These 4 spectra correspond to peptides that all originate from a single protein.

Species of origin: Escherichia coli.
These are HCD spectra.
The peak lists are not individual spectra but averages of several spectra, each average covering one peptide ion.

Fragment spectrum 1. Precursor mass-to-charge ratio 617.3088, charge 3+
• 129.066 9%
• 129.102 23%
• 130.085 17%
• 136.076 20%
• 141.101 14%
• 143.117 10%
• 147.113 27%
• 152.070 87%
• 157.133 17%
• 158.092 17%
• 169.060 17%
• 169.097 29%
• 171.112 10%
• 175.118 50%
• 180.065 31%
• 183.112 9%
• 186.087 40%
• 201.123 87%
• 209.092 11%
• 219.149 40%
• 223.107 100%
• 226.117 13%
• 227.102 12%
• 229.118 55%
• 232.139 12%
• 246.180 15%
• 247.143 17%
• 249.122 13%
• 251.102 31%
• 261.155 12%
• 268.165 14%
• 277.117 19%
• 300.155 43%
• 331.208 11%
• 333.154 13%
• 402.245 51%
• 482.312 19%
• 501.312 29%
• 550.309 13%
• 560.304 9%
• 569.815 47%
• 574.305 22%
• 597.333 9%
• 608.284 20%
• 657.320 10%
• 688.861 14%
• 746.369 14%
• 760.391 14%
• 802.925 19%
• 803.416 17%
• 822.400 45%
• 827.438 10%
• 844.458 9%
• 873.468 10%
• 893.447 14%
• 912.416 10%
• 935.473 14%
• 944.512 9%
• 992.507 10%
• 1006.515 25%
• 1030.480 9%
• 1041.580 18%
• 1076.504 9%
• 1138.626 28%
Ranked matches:
1) AY[+15.9949]GQFEPPALYDHVVK (0.99)
Peak annotations:
| m/z | ion |
|---|---|
| 129.102 | y1-H2O+ |
| 130.085 | y1-NH3+ |
| 136.076 | Imm-Y |
| 147.113 | y1+ |
| 223.107 | a2+ |
| 246.180 | y2+ |
| 251.102 | b2+ |
| 333.154 | internal GQF |
| 482.312 | y4+ |
| 569.815 | y10++ |
| 597.333 | y5+ |
| 657.320 | internal PPALYD |
| 760.391 | y6+ |
| 873.468 | y7+ |
| 944.512 | y8+ |
| 1041.580 | y9+ |
| 1138.626 | y10+ |

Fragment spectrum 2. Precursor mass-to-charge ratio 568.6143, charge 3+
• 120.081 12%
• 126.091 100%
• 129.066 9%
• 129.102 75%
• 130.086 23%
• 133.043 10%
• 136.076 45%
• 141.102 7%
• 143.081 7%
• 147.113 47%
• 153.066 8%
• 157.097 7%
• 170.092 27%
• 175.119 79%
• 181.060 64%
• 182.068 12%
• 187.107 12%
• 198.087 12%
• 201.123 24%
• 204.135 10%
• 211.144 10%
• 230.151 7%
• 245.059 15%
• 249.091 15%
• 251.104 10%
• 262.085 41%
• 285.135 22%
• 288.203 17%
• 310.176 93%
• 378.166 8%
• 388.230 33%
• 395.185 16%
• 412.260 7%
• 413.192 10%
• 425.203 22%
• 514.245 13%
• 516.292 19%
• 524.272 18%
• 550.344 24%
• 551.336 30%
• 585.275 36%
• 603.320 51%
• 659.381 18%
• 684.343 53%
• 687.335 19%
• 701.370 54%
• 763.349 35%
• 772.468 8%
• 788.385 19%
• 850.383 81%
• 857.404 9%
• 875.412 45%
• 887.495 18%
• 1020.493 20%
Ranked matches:
1) HFQTAVK[+42.0106]SC[+57.0215]SQGGVR (0.99)
Peak annotations:
| m/z | ion |
|---|---|
| 120.081 | Imm-F |
| 126.091 | Imm-K(ac)-NH3 |
| 133.043 | Imm-C(cam) |
| 175.119 | y1+ |
| 285.135 | b2+ |
| 388.230 | y4+ |
| 395.185 | b3-H2O+ |
| 413.192 | b3+ |
| 514.245 | b4+ |
| 516.292 | y5+ |
| 585.275 | b5+ |
| 603.320 | y6+ |
| 684.343 | b6+ |
| 763.349 | y7+ |
| 850.383 | y8+ |
| 1020.493 | y9+ |

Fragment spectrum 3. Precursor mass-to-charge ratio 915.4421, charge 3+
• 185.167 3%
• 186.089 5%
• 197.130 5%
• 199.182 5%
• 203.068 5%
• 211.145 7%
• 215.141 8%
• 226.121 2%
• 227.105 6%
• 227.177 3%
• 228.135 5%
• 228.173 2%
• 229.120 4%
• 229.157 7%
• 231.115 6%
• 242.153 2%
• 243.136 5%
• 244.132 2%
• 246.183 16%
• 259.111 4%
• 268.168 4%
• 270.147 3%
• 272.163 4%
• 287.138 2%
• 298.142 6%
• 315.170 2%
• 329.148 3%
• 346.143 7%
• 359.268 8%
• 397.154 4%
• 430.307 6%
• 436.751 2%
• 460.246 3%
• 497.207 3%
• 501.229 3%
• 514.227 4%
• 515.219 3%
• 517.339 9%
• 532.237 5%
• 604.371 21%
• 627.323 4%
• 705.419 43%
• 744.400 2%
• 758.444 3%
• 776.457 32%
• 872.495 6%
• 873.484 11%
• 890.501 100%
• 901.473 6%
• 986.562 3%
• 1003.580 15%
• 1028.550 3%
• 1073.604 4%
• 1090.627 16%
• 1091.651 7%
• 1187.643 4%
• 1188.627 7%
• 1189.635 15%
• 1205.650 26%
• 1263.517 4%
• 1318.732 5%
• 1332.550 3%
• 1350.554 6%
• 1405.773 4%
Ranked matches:
1) QFSSCVLIEC[+57.0215]GDSLDSINATSSAIVK (0.98)
Peak annotations:
| m/z | ion |
|---|---|
| 186.089 | internal NA |
| 199.182 | internal LI-CO |
| 203.068 | internal DS |
| 215.141 | internal IE-CO |
| 227.177 | internal LI |
| 228.135 | internal IN |
| 228.173 | y2-H2O+ |
| 229.120 | internal LD |
| 229.157 | y2-NH3+ |
| 243.136 | internal IE |
| 246.183 | y2+ |
| 259.111 | b2-NH3+ |
| 272.163 | internal SAI |
| 287.138 | internal NAT |
| 315.170 | internal SIN |
| 346.143 | b3-NH3+ |
| 359.268 | y3+ |
| 430.307 | y4+ |
| 436.751 | y9-H2O++ |
| 517.339 | y5+ |
| 604.371 | y6+ |
| 705.419 | y7+ |
| 758.444 | y8-H2O+ |
| 776.457 | y8+ |
| 872.495 | y9-H2O+ |
| 890.501 | y9+ |
| 986.562 | y10-NH3+ |
| 1003.580 | y10+ |
| 1090.627 | y11+ |
| 1187.643 | y12-H2O+ |
| 1188.627 | y12-NH3+ |
| 1205.650 | y12+ |
| 1318.732 | y13+ |
| 1405.773 | y14+ |

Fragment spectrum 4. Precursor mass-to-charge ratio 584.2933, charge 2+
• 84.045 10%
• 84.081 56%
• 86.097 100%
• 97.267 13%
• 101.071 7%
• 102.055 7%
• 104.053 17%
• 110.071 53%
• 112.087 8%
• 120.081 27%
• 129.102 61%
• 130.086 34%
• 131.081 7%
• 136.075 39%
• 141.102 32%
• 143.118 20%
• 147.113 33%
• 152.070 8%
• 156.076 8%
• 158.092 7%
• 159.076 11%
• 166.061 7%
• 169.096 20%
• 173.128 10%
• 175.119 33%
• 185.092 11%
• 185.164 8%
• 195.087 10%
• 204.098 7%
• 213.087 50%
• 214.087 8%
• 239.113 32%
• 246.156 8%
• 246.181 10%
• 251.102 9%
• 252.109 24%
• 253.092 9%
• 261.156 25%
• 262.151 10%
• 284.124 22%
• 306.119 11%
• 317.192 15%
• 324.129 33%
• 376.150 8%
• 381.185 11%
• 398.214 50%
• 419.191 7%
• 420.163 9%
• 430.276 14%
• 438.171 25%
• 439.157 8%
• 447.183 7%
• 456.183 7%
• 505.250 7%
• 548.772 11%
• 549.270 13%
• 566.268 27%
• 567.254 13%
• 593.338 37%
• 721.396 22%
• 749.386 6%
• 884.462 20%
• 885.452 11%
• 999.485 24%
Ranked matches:
1) APDYQYLAAR (0.99)
Peak annotations:
| m/z | ion |
|---|---|
| 84.045 | Imm-Q-NH3 |
| 86.097 | Imm-L/I |
| 101.071 | Imm-Q |
| 112.087 | Imm-R-NH3 |
| 136.075 | Imm-Y |
| 141.102 | a2+ |
| 158.092 | y1-NH3+ |
| 169.096 | b2+ |
| 175.119 | y1+ |
| 246.156 | y2+ |
| 284.124 | b3+ |
| 317.192 | y3+ |
| 376.150 | internal PDY |
| 419.191 | a4+ |
| 430.276 | y4+ |
| 447.183 | b4+ |
| 548.772 | y9++ |
| 549.270 | y9++ isotope |
| 593.338 | y5+ |
| 721.396 | y6+ |
| 884.462 | y7+ |
| 885.452 | y7+ isotope |
| 999.485 | y8+ |

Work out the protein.
Ribonucleoside-diphosphate reductase 1 subunit alpha (nrdA, P00452).

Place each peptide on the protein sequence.
APDYQYLAAR (74-83), AYGQFEPPALYDHVVK (93-108), QFSSCVLIECGDSLDSINATSSAIVK (221-246), HFQTAVKSCSQGGVR (284-298).

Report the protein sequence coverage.
67/761 residues (9%).